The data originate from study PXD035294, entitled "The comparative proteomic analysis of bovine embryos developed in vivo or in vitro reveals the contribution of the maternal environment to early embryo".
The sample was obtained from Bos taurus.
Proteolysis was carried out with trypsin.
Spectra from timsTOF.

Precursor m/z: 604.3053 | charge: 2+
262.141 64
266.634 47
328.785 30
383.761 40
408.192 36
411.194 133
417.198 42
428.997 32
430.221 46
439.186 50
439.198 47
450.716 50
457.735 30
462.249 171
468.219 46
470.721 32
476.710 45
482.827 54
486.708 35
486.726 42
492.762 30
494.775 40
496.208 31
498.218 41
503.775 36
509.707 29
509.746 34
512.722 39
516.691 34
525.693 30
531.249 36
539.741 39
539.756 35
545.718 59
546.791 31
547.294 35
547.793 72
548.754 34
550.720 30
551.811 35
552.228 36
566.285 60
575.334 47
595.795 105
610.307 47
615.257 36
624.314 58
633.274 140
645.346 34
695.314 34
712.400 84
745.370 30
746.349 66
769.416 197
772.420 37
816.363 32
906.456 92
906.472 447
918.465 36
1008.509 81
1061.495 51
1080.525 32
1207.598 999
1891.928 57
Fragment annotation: [(262.14, "y2 +DK"), (462.25, "y4 +SL"), (575.33, "y5 +I"), (712.40, "y6 +H"), (769.42, "y7 +G"), (906.47, "y8 +H"), (546.79, "y10(2+) +SV"), (439.20, "b4"), (496.21, "b5 +G"), (633.27, "b6 +H"), (746.35, "b7 +I"), (417.20, "b8(2+) +S"), (1061.50, "b10 +LD"), (531.25, "b10(2+)"), (615.26, "b6-H2O"), (408.19, "b8-H2O(2+)"), (411.19, "a4"), (468.22, "a5"), (595.80, "p-NH3(2+)"), (1207.60, "p"), (547.29, "y10(2+) M+1")]
Interpretation: DSVHGHISLDK
Probability correct: 0.99
Mods: none
Formula: C51H82N16O18
Monoisotopic mass: 1206.5993 Da
Bonds covered: 9 of 10
Protein: OTU domain-containing protein 4 (OTUD4, E1BN58)
Residues: 514-524
Species: Bos taurus
Observed mass: 1206.596 Da
Residues whose order the peaks leave open: S2-V3